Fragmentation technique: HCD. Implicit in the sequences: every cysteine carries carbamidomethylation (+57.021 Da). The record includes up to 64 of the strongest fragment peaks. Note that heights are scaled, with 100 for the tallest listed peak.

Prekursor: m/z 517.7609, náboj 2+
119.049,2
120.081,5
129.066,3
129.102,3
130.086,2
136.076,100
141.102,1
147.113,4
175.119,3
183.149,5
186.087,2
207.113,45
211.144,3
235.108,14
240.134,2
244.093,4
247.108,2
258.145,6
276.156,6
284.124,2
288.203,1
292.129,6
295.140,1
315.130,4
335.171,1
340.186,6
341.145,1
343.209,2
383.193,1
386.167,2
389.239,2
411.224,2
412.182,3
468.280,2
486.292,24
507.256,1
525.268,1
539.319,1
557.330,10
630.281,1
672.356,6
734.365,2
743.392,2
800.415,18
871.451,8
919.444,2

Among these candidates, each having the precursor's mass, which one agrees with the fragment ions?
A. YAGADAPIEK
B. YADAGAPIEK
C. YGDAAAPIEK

Answer: A, YAGADAPIEK.

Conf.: 99%
Peak assignments:
mz,ion
129.066,int. AG
129.102,y1-H2O
130.086,y1-NH3
136.076,immonium Y
147.113,y1
183.149,int. PI-CO
207.113,a2
211.144,int. PI
235.108,b2
244.093,int. GAD
258.145,y2-H2O
276.156,y2
284.124,int. DAP
292.129,b3
315.130,int. AGAD
340.186,int. PIE
389.239,y3
411.224,int. APIE
468.280,y4-H2O
486.292,y4
539.319,y5-H2O
557.330,y5
672.356,y6
743.392,y7
800.415,y8
871.451,y9